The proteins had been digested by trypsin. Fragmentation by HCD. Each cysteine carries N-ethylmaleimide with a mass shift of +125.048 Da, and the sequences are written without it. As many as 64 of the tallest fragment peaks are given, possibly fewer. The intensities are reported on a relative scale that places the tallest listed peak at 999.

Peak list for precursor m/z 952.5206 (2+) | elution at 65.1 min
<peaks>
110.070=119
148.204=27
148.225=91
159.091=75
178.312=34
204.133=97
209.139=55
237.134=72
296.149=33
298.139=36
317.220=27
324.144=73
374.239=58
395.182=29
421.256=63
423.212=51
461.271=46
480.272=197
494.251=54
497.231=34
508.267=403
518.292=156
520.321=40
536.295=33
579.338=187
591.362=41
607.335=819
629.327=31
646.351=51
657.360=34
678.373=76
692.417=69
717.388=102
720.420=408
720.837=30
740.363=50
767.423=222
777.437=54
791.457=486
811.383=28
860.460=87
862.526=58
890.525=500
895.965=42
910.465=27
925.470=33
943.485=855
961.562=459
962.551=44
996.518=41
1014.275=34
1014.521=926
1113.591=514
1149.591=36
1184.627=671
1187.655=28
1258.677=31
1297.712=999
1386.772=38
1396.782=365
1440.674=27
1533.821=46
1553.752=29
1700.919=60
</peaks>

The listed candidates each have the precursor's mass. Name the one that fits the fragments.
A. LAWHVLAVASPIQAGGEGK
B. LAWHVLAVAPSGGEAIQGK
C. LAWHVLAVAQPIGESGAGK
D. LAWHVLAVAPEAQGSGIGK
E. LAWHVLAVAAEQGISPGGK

Choose D, LAWHVLAVAPEAQGSGIGK.

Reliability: almost certain, 99%
Marked peaks: y14 = 1297.712, y11 = 1014.521, y10 = 943.485, b5 = 607.335, y13 = 1184.627, y12 = 1113.591, b8 = 890.525, b7 = 791.457, b9 = 961.562, b6 = 720.420, b4 = 508.267, y15 = 1396.782, y16++ = 767.423, a4 = 480.272, a5 = 579.338, y6 = 518.292, imm H = 110.070, y8 = 717.388, y2 = 204.133, y17++ = 860.460, imm W = 159.091, internal WH = 324.144, internal HV = 237.134, internal HVLA = 421.256, b17 = 1700.919, y4 = 374.239, a8 = 862.526, internal HV-CO = 209.139, internal AWHV = 494.251, y7 = 646.351, internal WHV = 423.212, y5 = 461.271, y11-H2O = 996.518, internal APE = 298.139, internal WH-CO = 296.149, y10-H2O = 925.470, internal WHVL = 536.295, y7-NH3 = 629.327, internal AWH = 395.182, b11 = 1187.655, y3 = 317.220